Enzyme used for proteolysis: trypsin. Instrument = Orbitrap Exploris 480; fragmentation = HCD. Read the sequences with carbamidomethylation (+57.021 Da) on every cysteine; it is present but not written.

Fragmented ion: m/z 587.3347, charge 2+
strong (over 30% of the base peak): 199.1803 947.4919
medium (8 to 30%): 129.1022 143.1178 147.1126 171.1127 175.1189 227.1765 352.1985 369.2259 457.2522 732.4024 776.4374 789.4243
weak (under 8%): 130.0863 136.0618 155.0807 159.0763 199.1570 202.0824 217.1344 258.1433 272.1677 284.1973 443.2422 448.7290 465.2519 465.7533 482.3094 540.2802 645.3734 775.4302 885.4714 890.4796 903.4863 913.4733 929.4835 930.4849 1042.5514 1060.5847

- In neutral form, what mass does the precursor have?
  Applying (m/z − 1.00728) × 2 yields 1172.655 Da.

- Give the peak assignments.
  175.1189: y1+ +R, 272.1677: y2+ +P, 369.2259: y3+ +P, 482.3094: y4+ +L, 645.3734: y5+ +Y, 732.4024: y6+ +S, 789.4243: y7+ +G, 890.4796: y8+ +T, 947.4919: y9+ +G, 1060.5847: y10+ +I, 227.1765: b2+ +II, 284.1973: b3+ +G, 352.1985: y3-NH3+, 929.4835: y9-H2O+, 930.4849: y9-NH3+, 465.2519: y9-H2O++, 1042.5514: y10-H2O+, 199.1803: a2+, 143.1178: int. IG-CO, 159.0763: int. GT, 171.1127: int. IG, 465.7533: y9-H2O++ isotope

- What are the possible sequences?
  IIGTGSYLPPR
Estimated confidence: 99%

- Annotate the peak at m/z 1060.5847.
  The signal at m/z 1060.5847 corresponds to y10+, namely the last 10 residues (IGTGSYLPPR), charge 1+.

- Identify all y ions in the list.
  y1, y2, y3, y4, y5, y6, y7, y8, y9 and y10.